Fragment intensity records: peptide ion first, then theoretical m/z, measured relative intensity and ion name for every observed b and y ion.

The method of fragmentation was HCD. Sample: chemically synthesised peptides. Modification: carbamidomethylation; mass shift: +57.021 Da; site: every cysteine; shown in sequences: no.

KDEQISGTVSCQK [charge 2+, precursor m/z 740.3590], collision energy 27
522.234/250 y4+
614.314/500 b5+
779.372/250 y7+
866.404/999 y8+
979.488/250 y9+
1351.616/250 y12+

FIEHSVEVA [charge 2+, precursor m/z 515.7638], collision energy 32
189.123/290 y2+
261.160/40 b2+
307.650/20 b5++
421.706/50 b7++
527.261/180 b4+
614.293/290 b5+
713.362/270 b6+
842.404/999 b7+
941.473/60 b8+

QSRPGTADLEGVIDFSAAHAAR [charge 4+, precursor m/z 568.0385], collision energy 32
175.119/159 y1+
227.630/29 y4++
246.156/72 y2+
263.148/29 y5++
298.667/58 y6++
317.193/159 y3+
342.183/188 y7++
372.199/29 b3+
407.196/261 b8++
415.717/376 y8++
454.252/333 y4+
463.738/174 b9++
473.230/521 y9++
525.289/333 y5+
528.259/130 b10++
529.773/579 y10++
556.770/101 b11++
579.307/116 y11++
596.326/362 y6+
606.304/43 b12++
607.817/492 y12++
627.321/130 b6+
672.339/174 y13++
683.358/753 y7+
698.358/130 b7+
813.385/999 b8+
830.427/376 y8+
926.469/261 b9+
945.454/782 y9+
1058.538/232 y10+
1112.533/101 b11+

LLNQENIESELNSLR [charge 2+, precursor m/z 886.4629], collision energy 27
175.119/140 y1+
227.175/250 b2+
288.203/90 y2+
341.218/200 b3+
375.235/210 y3+
469.277/150 b4+
489.278/290 y4+
598.320/190 b5+
602.362/230 y5+
712.362/120 b6+
716.357/60 y12++
731.405/170 y6+
773.379/250 y13++
818.437/569 y7+
825.446/140 b7+
829.921/50 y14++
947.479/999 y8+
954.489/40 b8+
1041.521/10 b9+
1060.563/280 y9+
1170.564/20 b10+
1174.606/500 y10+
1283.648/10 b11+
1303.649/380 y11+
1397.691/10 b12+
1431.707/140 y12+
1545.750/110 y13+